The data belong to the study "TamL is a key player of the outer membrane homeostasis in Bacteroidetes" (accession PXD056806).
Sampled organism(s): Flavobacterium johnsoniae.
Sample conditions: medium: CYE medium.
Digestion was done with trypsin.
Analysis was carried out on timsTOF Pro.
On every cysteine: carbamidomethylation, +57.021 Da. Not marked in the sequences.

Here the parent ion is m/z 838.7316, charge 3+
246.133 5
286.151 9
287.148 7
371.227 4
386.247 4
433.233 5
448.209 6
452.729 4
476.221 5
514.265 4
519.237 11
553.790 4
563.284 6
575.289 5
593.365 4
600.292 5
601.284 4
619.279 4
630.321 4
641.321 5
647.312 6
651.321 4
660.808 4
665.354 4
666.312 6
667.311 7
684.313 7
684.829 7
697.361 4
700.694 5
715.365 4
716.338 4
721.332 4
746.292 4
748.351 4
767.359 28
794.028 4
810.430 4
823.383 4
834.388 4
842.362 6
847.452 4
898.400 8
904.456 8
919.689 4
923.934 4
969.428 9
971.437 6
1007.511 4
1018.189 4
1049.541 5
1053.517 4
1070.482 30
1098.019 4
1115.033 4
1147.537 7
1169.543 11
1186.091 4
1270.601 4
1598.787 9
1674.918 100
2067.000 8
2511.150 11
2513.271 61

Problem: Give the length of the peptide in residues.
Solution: 23 residues in total.

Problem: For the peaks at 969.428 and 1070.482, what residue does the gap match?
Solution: The gap comes to 101.054. The residue that fits is threonine (T), residue mass 101.048.

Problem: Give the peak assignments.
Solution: 286.151: b2, 448.209: y4, 476.221: y9-H2O²⁺, 519.237: y5, 601.284: b5-H2O, 619.279: b5, 666.312: y6, 767.359: y7, 898.400: y8, 904.456: b8, 969.428: y9, 1070.482: y10, 1115.033: y21²⁺, 1147.537: b10, 1169.543: y11, 1270.601: y12, 1598.787: b15-H2O, 2067.000: b19

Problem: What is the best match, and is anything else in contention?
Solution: VWFADTALENPTVTAMTFAN(+0.98)GEK (95%)

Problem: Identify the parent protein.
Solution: TonB-dependent transporter Oar-like beta-barrel domain-containing protein (Fjoh_3841, A5FD66), residues 608 to 630.

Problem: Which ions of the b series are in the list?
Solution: b2, b5, b8, b10 and b19.